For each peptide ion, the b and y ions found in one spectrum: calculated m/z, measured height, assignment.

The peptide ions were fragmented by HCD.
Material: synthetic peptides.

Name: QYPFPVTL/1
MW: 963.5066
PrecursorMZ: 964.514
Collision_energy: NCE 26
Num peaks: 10
233.1496 4 y2
292.1292 7 b2
389.1819 5 b3
429.2708 65 y4
536.2504 12 b4
576.3392 3 y5
673.3920 100 y6
732.3715 11 b6
833.4192 7 b7
836.4553 5 y7

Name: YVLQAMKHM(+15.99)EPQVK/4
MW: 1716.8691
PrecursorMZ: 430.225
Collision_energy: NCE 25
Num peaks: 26
147.1128 10 y1
236.1499 12 y4(2+)
246.1812 4 y2
263.1390 21 b2
374.1889 3 y6(2+)
376.2231 3 b3
405.5388 1 y10(3+)
416.5352 4 b10(3+)
442.7184 8 y7(2+)
448.2251 9 y11(3+)
448.8861 5 b11(3+)
471.2926 26 y4
485.9197 92 y12(3+)
486.2602 80 b8(2+)
504.2816 2 b4
506.7658 10 y8(2+)
518.9426 40 y13(3+)
572.2861 14 y9(2+)
575.3188 1 b5
600.3351 4 y5
607.8046 100 y10(2+)
671.8339 50 y11(2+)
672.8256 18 b11(2+)
728.3760 10 y12(2+)
747.3705 5 y6
884.4294 8 y7

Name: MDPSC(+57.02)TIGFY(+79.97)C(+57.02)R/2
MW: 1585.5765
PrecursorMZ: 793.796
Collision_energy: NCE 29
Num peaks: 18
175.1190 8 y1
247.0747 3 b2
335.1496 3 y2
431.1595 2 b4
578.1793 16 y3
578.7194 5 y8(2+)
591.1901 2 b5
670.7618 92 y10(2+)
692.2379 6 b6
725.2477 16 y4
728.2753 2 y11(2+)
782.2692 100 y5
805.3219 5 b7
895.3532 38 y6
996.4009 33 y7
1156.4315 15 y8
1243.4635 16 y9
1340.5164 12 y10

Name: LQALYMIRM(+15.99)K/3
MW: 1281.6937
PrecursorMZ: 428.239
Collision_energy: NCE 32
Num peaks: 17
147.1128 36 y1
242.1499 62 b2
282.1703 4 y4(2+)
294.1482 9 y2
313.1870 40 b3
347.6906 19 y5(2+)
426.2711 2 b4
429.2222 85 y6(2+)
450.2493 36 y3
485.7643 30 y7(2+)
521.2828 36 y8(2+)
563.3334 68 y4
585.3121 6 y9(2+)
694.3738 100 y5
857.4372 96 y6
970.5212 13 y7
1041.5583 4 y8

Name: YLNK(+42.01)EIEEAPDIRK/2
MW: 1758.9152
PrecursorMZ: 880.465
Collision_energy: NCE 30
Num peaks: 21
277.1547 30 b2
303.2139 14 y2
391.1976 17 b3
416.2980 100 y3
561.3031 30 b4
628.3777 78 y5
685.3698 14 y11(2+)
690.3457 35 b5
699.4148 68 y6
742.3912 64 y12(2+)
798.9332 16 y13(2+)
803.4298 11 b6
807.4121 3 b13(2+)
828.4574 60 y7
932.4724 5 b7
957.5000 98 y8
1061.5150 9 b8
1070.5841 96 y9
1199.6266 90 y10
1369.7322 21 y11
1483.7751 26 y12

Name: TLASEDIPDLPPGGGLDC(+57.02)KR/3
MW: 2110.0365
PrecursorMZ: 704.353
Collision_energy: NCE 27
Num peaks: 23
175.1190 10 y1
215.1390 50 b2
286.1761 15 b3
463.2446 5 y3
480.2400 8 y9(2+)
528.7664 98 y10(2+)
585.3084 22 y11(2+)
617.2777 12 b6
691.3556 100 y5
730.3618 10 b7
747.8903 15 y14(2+)
748.3770 20 y6
805.3985 10 y7
862.4200 10 y8
869.9250 8 y16(2+)
913.4411 25 y17(2+)
942.4415 8 b9
948.9597 43 y18(2+)
959.4727 48 y9
1055.5255 5 b10
1056.5255 58 y10
1169.6095 5 y11
1381.6892 25 y13

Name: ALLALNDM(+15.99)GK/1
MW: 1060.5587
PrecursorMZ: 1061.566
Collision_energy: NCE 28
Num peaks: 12
185.1284 10 b2
298.2125 54 b3
351.1697 65 y3
369.2496 81 b4
466.1966 71 y4
482.3337 25 b5
580.2396 100 y5
596.3766 14 b6
693.3236 88 y6
711.4036 31 b7
764.3607 74 y7
877.4448 45 y8

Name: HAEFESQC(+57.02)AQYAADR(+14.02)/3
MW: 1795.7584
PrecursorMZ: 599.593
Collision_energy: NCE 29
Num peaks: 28
189.1346 18 y1
209.1033 10 b2
304.1616 5 y2
305.1532 3 y5(2+)
307.6321 9 b5(2+)
338.1459 8 b3
351.1481 7 b6(2+)
375.1987 25 y3
404.7010 1 y7(2+)
415.1774 8 b7(2+)
446.2358 60 y4
484.7164 3 y8(2+)
485.2143 33 b4
495.1927 23 b8(2+)
530.7113 3 b9(2+)
592.2617 3 y10(2+)
609.2991 100 y5
614.2569 48 b5
676.2722 6 b11(2+)
701.2889 19 b6
737.3577 64 y6
808.3948 44 y7
829.3475 34 b7
830.3570 7 y14(2+)
968.4254 28 y8
989.3782 14 b8
1060.4153 13 b9
1188.4739 17 b10

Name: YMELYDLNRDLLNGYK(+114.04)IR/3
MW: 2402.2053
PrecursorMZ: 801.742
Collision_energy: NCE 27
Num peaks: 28
175.1190 3 y1
295.1111 22 b2
424.1537 22 b3
432.7379 2 y6(2+)
489.2800 1 y7(2+)
530.3409 4 y3
537.2377 6 b4
599.7817 2 b9(2+)
657.2952 4 b10(2+)
681.3860 2 y10(2+)
693.4042 3 y4
713.8372 2 b11(2+)
738.4075 7 y11(2+)
750.4257 10 y5
794.9495 16 y12(2+)
852.4630 33 y13(2+)
864.4686 18 y6
933.9947 74 y14(2+)
977.5527 6 y7
990.5367 47 y15(2+)
1055.0580 100 y16(2+)
1090.6367 2 y8
1120.5782 17 y17(2+)
1198.5562 2 b9
1205.6637 1 y9
1313.5830 2 b10
1426.6671 4 b11
1539.7512 1 b12